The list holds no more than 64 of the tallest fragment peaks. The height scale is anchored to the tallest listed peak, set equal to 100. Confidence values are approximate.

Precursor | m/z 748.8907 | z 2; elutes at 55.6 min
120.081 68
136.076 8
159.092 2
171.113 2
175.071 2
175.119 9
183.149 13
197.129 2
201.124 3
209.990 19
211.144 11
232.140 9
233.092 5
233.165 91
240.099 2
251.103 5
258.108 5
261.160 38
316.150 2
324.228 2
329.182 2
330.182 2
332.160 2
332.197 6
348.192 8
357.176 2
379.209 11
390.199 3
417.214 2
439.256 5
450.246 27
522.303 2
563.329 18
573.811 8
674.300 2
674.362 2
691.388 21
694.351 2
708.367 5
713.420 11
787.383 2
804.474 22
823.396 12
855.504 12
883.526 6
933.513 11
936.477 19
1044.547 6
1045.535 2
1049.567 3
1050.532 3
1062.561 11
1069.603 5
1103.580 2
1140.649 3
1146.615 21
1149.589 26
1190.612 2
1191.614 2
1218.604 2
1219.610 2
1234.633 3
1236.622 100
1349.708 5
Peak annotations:
  175.119 y1 +R
  232.140 y2 +G
  379.209 y3 +F
  450.246 y4 +A
  563.329 y5 +I
  691.388 y6 +Q
  804.474 y7 +L
  933.513 y8 +E
  1062.561 y9 +T(fo)
  1149.589 y10 +S
  1236.622 y11 +S
  1349.708 y12 +L
  261.160 b2 +FL
  348.192 b3 +S
  674.362 y6-NH3
  1044.547 y9-H2O
  1045.535 y9-NH3
  1218.604 y11-H2O
  330.182 b3-H2O
  417.214 b4-H2O
  233.165 a2
  175.071 int(SS)
  201.124 int(LS)
  332.197 int(IAF)
  120.081 immonium F
  1219.610 y11-H2O 13C
Match: FLSST(fo)ELQIAFGR
ID confidence: 90%
Other candidates: nothing close
Modifications: formylation on T5; Formula: C68H105N17O21; Calculated mass: 1495.7671 Da; Matched intensity: 70%; Cleavages seen: 12 of 12; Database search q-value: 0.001; Protein: C-phycocyanin alpha subunit (cpcA, Q54715); Protein positions: 18-30; Neutral mass: 1495.767 Da

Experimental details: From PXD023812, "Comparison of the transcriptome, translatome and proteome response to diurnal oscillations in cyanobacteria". Sample: Synechocystis sp. PCC 6803 substr. GT-I. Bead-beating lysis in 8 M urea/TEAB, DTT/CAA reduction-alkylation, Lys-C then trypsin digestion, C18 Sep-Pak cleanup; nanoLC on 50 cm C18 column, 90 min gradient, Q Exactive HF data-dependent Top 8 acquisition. Protease for the digest: trypsin. How were the spectra acquired? On Q Exactive HF, using HCD.